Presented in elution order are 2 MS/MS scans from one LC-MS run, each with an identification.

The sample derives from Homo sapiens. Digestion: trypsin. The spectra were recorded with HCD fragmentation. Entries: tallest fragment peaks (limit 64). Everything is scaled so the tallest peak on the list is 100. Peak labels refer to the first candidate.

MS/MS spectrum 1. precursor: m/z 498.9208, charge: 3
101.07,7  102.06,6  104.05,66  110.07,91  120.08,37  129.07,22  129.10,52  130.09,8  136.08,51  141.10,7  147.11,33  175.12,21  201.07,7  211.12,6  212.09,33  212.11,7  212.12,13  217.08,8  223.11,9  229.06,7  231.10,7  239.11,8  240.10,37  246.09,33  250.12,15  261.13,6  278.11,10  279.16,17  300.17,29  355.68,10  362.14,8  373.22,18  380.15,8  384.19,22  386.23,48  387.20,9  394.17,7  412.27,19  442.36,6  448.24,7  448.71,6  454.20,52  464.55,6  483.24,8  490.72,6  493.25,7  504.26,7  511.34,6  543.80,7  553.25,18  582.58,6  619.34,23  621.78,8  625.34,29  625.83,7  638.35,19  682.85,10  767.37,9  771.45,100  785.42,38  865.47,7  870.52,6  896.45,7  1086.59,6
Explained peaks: 147.11 -> y1; 412.27 -> y3; 511.34 -> y4; 771.45 -> y6; 386.23 -> y6^2; 870.52 -> y7; 1086.59 -> y9; 543.80 -> y9^2; 625.34 -> y10^2; 246.09 -> b2; 129.10 -> y1-H2O; 130.09 -> y1-NH3; 229.06 -> b2-NH3; 493.25 -> p-NH3^3; 217.08 -> int. SE; 250.12 -> int. NY-CO; 261.13 -> int. PY; 278.11 -> int. NY; 362.14 -> int. YSE-H2O; 380.15 -> int. YSE; 102.06 -> Imm-E; 104.05 -> Imm-M; 110.07 -> Imm-H; 136.08 -> Imm-Y
Best match: MNYSEVPYVHKK (confidence 99%)
Matched intensity: 52%; Protein: Zinc finger protein with KRAB and SCAN domains 5 (ZKSCAN5, Q9Y2L8); Order not fixed by the main ion series: M1-N2, S4-E5, P7-Y8, H10-K11

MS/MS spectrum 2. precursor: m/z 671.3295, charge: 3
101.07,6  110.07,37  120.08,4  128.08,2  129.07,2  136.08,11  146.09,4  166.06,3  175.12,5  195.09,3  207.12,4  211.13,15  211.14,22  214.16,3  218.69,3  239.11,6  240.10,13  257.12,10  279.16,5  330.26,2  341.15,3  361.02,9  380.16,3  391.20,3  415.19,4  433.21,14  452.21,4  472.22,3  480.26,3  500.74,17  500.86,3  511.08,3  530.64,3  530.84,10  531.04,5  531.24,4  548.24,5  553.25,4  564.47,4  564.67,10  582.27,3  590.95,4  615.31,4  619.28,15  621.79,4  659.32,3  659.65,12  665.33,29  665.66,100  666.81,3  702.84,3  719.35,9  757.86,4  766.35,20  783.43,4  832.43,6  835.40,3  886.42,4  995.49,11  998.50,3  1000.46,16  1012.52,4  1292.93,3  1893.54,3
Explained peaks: 175.12 -> y1; 433.21 -> y4; 548.24 -> y5; 619.28 -> y6; 766.35 -> y7; 452.21 -> y8^2; 1000.46 -> y9; 500.74 -> y9^2; 582.27 -> y10^2; 702.84 -> y12^2; 835.40 -> y14^2; 590.95 -> y15^3; 480.26 -> b4; 1012.52 -> b8; 757.86 -> y13-H2O^2; 719.35 -> b6-NH3; 832.43 -> b7-NH3; 995.49 -> b8-NH3; 615.31 -> b10-NH3^2; 101.07 -> a1; 214.16 -> a2; 665.33 -> p-H2O^3; 665.66 -> p-NH3^3; 239.11 -> int. TH; 257.12 -> int. QQ; 110.07 -> Imm-H; 120.08 -> Imm-F; 136.08 -> Imm-Y
Best match: QLTHQQIYPHFADGSNR (confidence 99%)
Matched intensity: 65%; Protein: Zinc finger protein 518B (ZNF518B, Q9C0D4); Order not fixed by the main ion series: Q1-L2, Q6-I7, G14-N16